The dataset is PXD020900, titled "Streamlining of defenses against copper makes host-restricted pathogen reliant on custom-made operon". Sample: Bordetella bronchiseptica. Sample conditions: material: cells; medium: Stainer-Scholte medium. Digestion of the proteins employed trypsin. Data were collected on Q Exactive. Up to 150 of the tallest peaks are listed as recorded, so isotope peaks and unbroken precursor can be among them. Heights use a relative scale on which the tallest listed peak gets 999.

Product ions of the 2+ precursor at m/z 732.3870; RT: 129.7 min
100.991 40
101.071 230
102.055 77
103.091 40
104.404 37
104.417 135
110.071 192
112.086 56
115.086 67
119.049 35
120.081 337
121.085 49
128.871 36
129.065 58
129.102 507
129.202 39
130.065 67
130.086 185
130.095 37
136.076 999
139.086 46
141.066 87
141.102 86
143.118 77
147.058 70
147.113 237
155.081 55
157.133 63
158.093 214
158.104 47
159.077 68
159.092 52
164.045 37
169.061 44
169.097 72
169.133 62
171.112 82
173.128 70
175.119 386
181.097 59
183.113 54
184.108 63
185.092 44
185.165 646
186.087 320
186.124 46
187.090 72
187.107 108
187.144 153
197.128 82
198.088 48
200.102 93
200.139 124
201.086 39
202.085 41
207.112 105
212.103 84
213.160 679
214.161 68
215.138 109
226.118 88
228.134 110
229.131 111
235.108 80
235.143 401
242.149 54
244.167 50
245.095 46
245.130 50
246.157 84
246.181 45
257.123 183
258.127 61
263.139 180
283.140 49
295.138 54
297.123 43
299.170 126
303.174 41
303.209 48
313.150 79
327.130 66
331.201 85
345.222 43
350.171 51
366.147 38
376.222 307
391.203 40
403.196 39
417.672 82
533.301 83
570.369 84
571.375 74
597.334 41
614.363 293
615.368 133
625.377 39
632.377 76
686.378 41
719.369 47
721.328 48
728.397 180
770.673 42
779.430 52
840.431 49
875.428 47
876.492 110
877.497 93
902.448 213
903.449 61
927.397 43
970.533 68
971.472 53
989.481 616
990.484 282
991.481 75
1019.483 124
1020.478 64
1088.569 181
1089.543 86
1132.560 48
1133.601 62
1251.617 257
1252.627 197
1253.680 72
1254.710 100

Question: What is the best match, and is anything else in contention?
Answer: IVYVSC(pam)NPGTLAR
Probability: 0.90

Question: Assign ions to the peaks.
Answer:
| m/z | ion |
|---|---|
| 112.09 | Imm-R-NH3 |
| 136.08 | Imm-Y |
| 141.07 | internal GT-H2O |
| 155.08 | internal PG |
| 158.09 | y1-NH3+ |
| 159.08 | internal GT |
| 169.10 | internal VS-H2O |
| 175.12 | y1+ |
| 184.11 | internal NP-CO |
| 185.17 | a2+ |
| 187.11 | internal VS |
| 187.14 | internal TL-CO |
| 197.13 | internal TL-H2O |
| 212.10 | internal NP |
| 213.16 | b2+ |
| 214.16 | b2+ 13C |
| 215.14 | internal TL |
| 229.13 | y2-NH3+ |
| 235.14 | internal VY-CO |
| 246.16 | y2+ |
| 263.14 | internal VY |
| 299.17 | y6-NH3++ |
| 350.17 | internal YVS |
| 376.22 | b3+ |
| 597.33 | y6-NH3+ |
| 614.36 | y6+ |
| 615.37 | y6+ 13C |
| 728.40 | y7+ |
| 902.45 | y8+ |
| 903.45 | y8+ 13C |
| 971.47 | y9-H2O+ |
| 989.48 | y9+ |
| 990.48 | y9+ 13C |
| 991.48 | y9+ 13C2 |
| 1251.62 | y11+ |
| 1252.63 | y11+ 13C |

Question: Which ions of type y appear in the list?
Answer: y1, y2, y6, y7, y8, y9 and y11.